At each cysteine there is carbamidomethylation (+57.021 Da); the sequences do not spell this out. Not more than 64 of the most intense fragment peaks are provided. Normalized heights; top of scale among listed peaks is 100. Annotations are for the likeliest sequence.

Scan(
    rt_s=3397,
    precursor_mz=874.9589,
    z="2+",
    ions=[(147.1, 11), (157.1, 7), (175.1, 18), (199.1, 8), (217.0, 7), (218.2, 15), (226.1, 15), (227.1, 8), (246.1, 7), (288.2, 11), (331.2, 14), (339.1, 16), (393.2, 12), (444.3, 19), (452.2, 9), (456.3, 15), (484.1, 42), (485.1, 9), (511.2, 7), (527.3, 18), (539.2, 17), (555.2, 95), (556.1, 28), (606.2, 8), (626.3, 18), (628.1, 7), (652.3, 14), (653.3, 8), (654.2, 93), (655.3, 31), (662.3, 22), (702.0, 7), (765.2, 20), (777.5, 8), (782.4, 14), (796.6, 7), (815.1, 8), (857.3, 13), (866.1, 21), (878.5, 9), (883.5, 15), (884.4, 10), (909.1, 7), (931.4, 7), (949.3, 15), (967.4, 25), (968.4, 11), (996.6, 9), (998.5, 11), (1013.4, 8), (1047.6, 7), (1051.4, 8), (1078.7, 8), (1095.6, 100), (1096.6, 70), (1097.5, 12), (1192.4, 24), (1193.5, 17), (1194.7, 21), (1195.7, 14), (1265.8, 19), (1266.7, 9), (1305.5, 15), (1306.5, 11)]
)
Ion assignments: 147.1 (y1 +K), 218.2 (y2 +A), 331.2 (y3 +L), 444.3 (y4 +L), 782.4 (y7 +PQI), 883.5 (y8 +T), 998.5 (y9 +D), 1095.6 (y10 +P), 1194.7 (y11 +V), 1265.8 (y12 +A), 702.0 (y13++ +H), 484.1 (b4), 555.2 (b5 +A), 654.2 (b6 +V), 967.4 (b9 +PDT), 1192.4 (b11 +PQ), 1305.5 (b12 +I), 949.3 (b9-H2O), 626.3 (a6), 866.1 (prec-H2O++), 485.1 (b4 iso1), 556.1 (b5 iso1), 655.3 (b6 iso1), 884.4 (y8 iso1), 968.4 (b9 iso1), 1096.6 (y10 iso1), 1193.5 (b11 iso1), 1195.7 (y11 iso1), 1266.7 (y12 iso1), 1306.5 (b12 iso1)
Putative peptide: (fo)-GTCHAVPDTPQILLAK
Confidence in the match: 0.85
Competing matches: another sequence or form [0.15]
Modified residues: formylation on the N-terminus
Theoretical neutral mass: 1747.8927 Da
Mass error: +6.0 ppm
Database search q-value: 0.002
Measured neutral mass: 1747.903 Da

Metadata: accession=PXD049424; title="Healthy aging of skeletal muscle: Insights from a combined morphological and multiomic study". Derived from Homo sapiens. Conditions of this sample: material: skeletal muscle biopsy; clinical group: healthy (no neuromuscular disorder); extract: whole tissue protein lysate, tryptic digest. Digestion protease: trypsin. Fragmentation: HCD; instrument: Orbitrap Fusion Lumos. Expect fragment mass errors of up to 0.5 m/z.